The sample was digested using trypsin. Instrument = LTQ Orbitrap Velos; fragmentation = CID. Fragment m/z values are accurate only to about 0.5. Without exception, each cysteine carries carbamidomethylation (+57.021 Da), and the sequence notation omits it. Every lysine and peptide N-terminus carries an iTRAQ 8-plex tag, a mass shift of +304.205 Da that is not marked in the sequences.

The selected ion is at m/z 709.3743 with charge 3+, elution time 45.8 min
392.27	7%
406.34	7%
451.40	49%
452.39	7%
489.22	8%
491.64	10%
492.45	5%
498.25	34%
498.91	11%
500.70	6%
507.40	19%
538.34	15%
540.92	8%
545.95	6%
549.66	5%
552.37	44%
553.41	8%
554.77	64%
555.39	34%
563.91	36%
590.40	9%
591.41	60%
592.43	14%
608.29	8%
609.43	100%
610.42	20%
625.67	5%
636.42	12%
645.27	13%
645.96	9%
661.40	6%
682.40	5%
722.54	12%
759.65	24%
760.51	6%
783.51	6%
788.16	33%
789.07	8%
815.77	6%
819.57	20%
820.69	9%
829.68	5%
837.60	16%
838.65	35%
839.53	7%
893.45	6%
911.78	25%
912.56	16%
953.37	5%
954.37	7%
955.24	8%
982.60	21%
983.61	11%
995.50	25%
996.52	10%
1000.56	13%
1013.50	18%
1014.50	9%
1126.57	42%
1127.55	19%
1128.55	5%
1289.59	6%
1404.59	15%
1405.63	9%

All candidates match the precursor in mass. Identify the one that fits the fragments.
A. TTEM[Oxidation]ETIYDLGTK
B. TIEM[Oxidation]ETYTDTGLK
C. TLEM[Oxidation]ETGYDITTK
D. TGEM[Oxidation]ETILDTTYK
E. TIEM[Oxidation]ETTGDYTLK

Answer: A (TTEM[Oxidation]ETIYDLGTK). Series b and y, matched ions: 17 for A, 7 for B, 3 for C, 3 for D and 6 for E.

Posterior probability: 99%
Marked peaks: [(392.27, "b_4++"), (406.34, "b_1+"), (451.40, "y_1+"), (452.39, "y_1+ M+1"), (498.25, "b_6-H2O++"), (500.70, "y_6++"), (507.40, "b_2+ or b_6++"), (552.37, "y_2+"), (553.41, "y_2+ M+1"), (554.77, "b_7-H2O++"), (563.91, "b_7++"), (591.41, "y_3-H2O+"), (609.43, "y_3+"), (610.42, "y_3+ M+1"), (636.42, "b_3+"), (645.27, "b_8++"), (722.54, "y_4+"), (759.65, "b_10++"), (783.51, "b_4+"), (788.16, "b_11++"), (819.57, "y_5-H2O+"), (820.69, "y_5-H2O+ M+1"), (829.68, "b_12-H2O++"), (837.60, "y_5+"), (838.65, "b_12++"), (982.60, "y_6-H2O+"), (983.61, "y_6-H2O+ M+1"), (995.50, "b_6-H2O+"), (996.52, "b_6-H2O+ M+1"), (1000.56, "y_6+"), (1013.50, "b_6+"), (1014.50, "b_6+ M+1"), (1126.57, "b_7+"), (1127.55, "b_7+ M+1"), (1289.59, "b_8+"), (1404.59, "b_9+"), (1405.63, "b_9+ M+1")]